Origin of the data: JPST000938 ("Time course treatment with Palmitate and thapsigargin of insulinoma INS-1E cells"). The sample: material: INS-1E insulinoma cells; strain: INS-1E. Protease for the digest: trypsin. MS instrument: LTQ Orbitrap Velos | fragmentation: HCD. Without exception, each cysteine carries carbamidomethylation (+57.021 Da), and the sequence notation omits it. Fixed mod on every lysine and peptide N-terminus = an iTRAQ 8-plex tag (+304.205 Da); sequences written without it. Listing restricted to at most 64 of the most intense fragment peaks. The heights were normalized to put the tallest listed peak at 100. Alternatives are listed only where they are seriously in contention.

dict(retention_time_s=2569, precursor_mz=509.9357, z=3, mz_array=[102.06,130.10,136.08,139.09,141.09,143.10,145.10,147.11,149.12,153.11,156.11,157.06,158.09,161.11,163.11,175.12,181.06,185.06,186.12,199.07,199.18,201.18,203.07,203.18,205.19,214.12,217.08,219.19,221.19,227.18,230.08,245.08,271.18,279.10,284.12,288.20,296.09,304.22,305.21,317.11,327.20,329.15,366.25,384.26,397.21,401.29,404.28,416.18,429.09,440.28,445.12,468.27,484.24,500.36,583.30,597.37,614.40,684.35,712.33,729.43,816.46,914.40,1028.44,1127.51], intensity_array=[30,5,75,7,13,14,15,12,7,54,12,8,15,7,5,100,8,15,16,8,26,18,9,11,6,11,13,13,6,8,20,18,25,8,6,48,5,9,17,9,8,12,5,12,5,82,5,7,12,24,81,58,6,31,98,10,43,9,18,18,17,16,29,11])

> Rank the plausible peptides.
YDESDNVLIR
Probability correct: 99%
Alternatives: none close

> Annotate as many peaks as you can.
y1 = 175.12 | y2 = 288.20 | y3 = 401.29 | y4 = 500.36 | y5 = 614.40 | y6 = 729.43 | y7 = 816.46 | b1 = 468.27 | b2 = 583.30 | b5 = 914.40 | b6 = 1028.44 | b7 = 1127.51 | y1-NH3 = 158.09 | y2-NH3 = 271.18 | y3-NH3 = 384.26 | y5-NH3 = 597.37 | a1 = 440.28 | a3 = 684.35 | internal SD-H2O = 185.06 | internal NV-CO = 186.12 | internal ES-H2O = 199.07 | internal LI-CO = 199.18 | internal SD = 203.07 | internal NV = 214.12 | internal ES = 217.08 | internal LI = 227.18 | internal DN = 230.08 | internal DE = 245.08 | internal SDN = 317.11 | internal NVL = 327.20 | internal DNV = 329.15 | internal SDNV = 416.18 | imm(E) = 102.06 | imm(Y) = 136.08 | intact tag = 305.21